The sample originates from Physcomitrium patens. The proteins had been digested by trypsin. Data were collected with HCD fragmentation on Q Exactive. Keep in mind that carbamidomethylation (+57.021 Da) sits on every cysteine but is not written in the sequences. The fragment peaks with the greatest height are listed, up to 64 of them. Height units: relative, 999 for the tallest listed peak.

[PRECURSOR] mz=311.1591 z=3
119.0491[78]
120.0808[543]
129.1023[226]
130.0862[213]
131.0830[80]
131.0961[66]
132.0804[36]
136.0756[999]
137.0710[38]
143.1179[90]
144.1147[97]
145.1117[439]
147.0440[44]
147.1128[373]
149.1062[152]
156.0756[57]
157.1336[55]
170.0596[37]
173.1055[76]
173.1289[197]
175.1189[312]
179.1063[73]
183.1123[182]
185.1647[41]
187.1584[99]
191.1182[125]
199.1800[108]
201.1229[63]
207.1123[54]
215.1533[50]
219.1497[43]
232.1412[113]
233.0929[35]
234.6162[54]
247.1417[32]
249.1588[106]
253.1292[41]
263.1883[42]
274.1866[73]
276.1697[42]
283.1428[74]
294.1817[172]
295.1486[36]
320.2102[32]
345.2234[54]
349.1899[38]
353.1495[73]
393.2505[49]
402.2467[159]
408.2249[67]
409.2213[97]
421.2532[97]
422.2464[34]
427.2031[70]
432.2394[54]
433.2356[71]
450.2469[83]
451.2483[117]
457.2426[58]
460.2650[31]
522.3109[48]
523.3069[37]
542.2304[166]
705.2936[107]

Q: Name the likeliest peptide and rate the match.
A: LLYDDHR 95%

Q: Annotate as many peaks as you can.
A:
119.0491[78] [unknown]
120.0808[543] [unknown]
129.1023[226] [unknown]
130.0862[213] [unknown]
131.0830[80] [unknown]
131.0961[66] [unknown]
132.0804[36] [unknown]
136.0756[999] [imm(Y)]
137.0710[38] [unknown]
143.1179[90] [unknown]
144.1147[97] [unknown]
145.1117[439] [unknown]
147.0440[44] [unknown]
147.1128[373] [unknown]
149.1062[152] [unknown]
156.0756[57] [unknown]
157.1336[55] [unknown]
170.0596[37] [unknown]
173.1055[76] [unknown]
173.1289[197] [unknown]
175.1189[312] [y1]
179.1063[73] [unknown]
183.1123[182] [unknown]
185.1647[41] [unknown]
187.1584[99] [unknown]
191.1182[125] [unknown]
199.1800[108] [a2]
201.1229[63] [unknown]
207.1123[54] [unknown]
215.1533[50] [unknown]
219.1497[43] [unknown]
232.1412[113] [unknown]
233.0929[35] [unknown]
234.6162[54] [unknown]
247.1417[32] [unknown]
249.1588[106] [unknown]
253.1292[41] [unknown]
263.1883[42] [unknown]
274.1866[73] [unknown]
276.1697[42] [unknown]
283.1428[74] [unknown]
294.1817[172] [unknown]
295.1486[36] [y2-NH3]
320.2102[32] [unknown]
345.2234[54] [unknown]
349.1899[38] [unknown]
353.1495[73] [y5++]
393.2505[49] [unknown]
402.2467[159] [unknown]
408.2249[67] [unknown]
409.2213[97] [unknown]
421.2532[97] [unknown]
422.2464[34] [unknown]
427.2031[70] [y3]
432.2394[54] [unknown]
433.2356[71] [unknown]
450.2469[83] [unknown]
451.2483[117] [unknown]
457.2426[58] [unknown]
460.2650[31] [unknown]
522.3109[48] [unknown]
523.3069[37] [unknown]
542.2304[166] [y4]
705.2936[107] [y5]

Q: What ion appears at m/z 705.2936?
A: m/z: 705.2936 | Ion: y5 | Description: the last 5 residues (YDDHR), charge 1+

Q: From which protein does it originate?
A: Alpha-mannosidase (LOC112277393, A0A2K1IEX5), residues 845 to 851; the same sequence is also encoded elsewhere (other genes: 1).

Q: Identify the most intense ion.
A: m/z 136.0756 is imm(Y): the immonium ion of tyrosine.